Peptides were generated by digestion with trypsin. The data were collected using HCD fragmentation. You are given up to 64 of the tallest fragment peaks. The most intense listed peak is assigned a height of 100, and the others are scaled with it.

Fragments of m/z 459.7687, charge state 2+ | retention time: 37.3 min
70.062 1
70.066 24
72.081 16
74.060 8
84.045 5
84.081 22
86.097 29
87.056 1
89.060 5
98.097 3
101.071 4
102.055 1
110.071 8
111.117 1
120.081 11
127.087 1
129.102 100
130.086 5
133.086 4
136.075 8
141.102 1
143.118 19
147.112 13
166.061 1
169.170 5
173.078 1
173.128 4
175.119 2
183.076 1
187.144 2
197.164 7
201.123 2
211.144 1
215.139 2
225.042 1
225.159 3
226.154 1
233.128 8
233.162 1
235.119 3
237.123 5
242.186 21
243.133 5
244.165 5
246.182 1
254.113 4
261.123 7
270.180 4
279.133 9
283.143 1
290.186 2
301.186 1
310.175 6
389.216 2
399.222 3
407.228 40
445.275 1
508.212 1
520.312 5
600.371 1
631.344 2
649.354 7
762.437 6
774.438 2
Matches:
  (cam)-IVEIPYK, 0.35
  (cam)-LVELPYK, 0.35
I/L variants: identical fragment masses.
Peak identities, taking the likeliest candidate:
129.10,y1-H2O
407.23,y3
86.10,imm. L/I
70.07,imm. P
84.08,imm. K-NH3
242.19,a2
143.12,a1
72.08,imm. V
147.11,y1
136.08,imm. Y
233.13,PY-CO internal
261.12,PY internal
649.35,y5
310.18,y2
130.09,y1-NH3
84.05,imm. E-H2O
520.31,y4
243.13,EI internal
270.18,b2
399.22,b3
215.14,EI-CO internal
631.34,y5-H2O
389.22,y3-H2O
102.06,imm. E
211.14,IP internal